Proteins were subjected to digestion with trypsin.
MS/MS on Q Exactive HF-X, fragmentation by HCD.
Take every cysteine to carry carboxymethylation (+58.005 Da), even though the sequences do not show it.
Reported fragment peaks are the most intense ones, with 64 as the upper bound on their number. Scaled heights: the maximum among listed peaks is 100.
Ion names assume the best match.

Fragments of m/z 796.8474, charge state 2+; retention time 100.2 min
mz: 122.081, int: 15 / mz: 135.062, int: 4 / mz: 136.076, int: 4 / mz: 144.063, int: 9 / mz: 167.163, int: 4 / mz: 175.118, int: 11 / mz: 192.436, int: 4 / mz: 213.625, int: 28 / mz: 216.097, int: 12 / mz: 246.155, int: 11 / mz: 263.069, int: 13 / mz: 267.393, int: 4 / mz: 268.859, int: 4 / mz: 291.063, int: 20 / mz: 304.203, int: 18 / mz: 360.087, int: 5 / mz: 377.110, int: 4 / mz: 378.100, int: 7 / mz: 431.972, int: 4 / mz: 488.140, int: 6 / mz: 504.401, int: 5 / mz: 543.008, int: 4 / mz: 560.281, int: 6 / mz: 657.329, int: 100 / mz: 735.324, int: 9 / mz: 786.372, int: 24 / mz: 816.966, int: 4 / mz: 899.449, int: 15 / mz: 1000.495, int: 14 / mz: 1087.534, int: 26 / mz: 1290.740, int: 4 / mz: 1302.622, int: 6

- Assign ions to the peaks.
  657.329 = y7; 1087.534 = y11; 786.372 = y8; 291.063 = b2; 899.449 = y9; 1000.495 = y10; 263.069 = a2; 216.097 = int SQ; 175.118 = y1; 246.155 = y2; 378.100 = b3; 488.140 = b4-H2O; 1302.622 = y13; 560.281 = y6; 360.087 = b3-H2O

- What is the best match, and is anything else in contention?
  CESQSTLEPGAGEAR
How sure: 99%
Runners-up: -

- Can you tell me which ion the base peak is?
  The ion y7 accounts for m/z 657.329: the last 7 residues (PGAGEAR), charge 1+.

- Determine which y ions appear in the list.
  y1, y2, y6, y7, y8, y9, y10, y11 and y13.

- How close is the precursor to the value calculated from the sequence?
  That is an error of +1.1 ppm, since the calculated m/z is 796.8465.